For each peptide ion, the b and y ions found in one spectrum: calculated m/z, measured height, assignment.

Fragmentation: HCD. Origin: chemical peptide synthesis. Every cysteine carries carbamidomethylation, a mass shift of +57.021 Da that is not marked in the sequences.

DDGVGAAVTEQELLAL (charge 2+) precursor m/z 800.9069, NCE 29
132.102 612 y1
203.139 999 y2
231.061 115 b2
288.083 641 b3
316.223 157 y3
387.151 380 b4
515.210 349 b6
558.350 280 y5
586.247 348 b7
685.315 475 b8
786.363 263 b9
915.405 136 b10
1172.507 738 b12
1285.591 334 b13

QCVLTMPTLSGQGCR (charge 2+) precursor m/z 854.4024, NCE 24
175.119 24 y1
289.096 117 b2
388.165 135 b3
392.171 30 y3
488.237 30 y9 2+
501.249 73 b4
553.758 9 y10 2+
577.251 47 y5
602.297 54 b5
664.283 90 y6
710.358 7 y13 2+
733.337 82 b6
777.367 25 y7
830.390 9 b7
878.415 32 y8
975.468 999 y9
1106.508 229 y10
1207.556 253 y11
1320.640 135 y12
1419.708 53 y13

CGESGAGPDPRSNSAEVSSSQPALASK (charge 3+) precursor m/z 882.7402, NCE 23
218.059 64 b2
234.145 32 y2
305.182 87 y3
347.102 216 b3
434.134 85 b4
491.155 51 b5
562.193 130 b6
586.356 189 y6
619.214 69 b7
714.414 44 y7
722.299 69 b15 2+
786.821 244 b16 2+
801.446 86 y8
831.294 244 b9
836.355 251 b17 2+
879.871 87 b18 2+
888.479 140 y9
908.463 999 y18 2+
975.511 313 y10
1014.503 189 y20 2+
1030.932 55 b21 2+
1043.014 407 y21 2+
1074.579 122 y11
1078.533 120 y22 2+
1107.043 170 y23 2+
1150.559 242 y24 2+
1171.519 43 b24 2+
1203.622 72 y12
1215.081 39 y25 2+

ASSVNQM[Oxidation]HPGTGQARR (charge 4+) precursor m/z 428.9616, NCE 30
159.076 256 b2
175.119 104 y1
281.491 71 y8 3+
327.178 55 y9 3+
373.207 46 y7 2+
376.189 37 y10 3+
418.876 38 y11 3+
421.733 999 y8 2+
456.890 660 y12 3+
489.913 227 y13 3+
490.263 628 y9 2+
518.923 154 y14 3+
547.934 55 y15 3+
563.780 380 y10 2+
627.810 271 y11 2+
684.831 662 y12 2+
734.365 63 y13 2+
842.459 46 y8

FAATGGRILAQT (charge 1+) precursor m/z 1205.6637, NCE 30
391.198 125 b4
661.342 677 b7
774.426 216 b8
815.473 109 y8
958.547 240 b10
1058.595 563 y11
1086.605 999 b11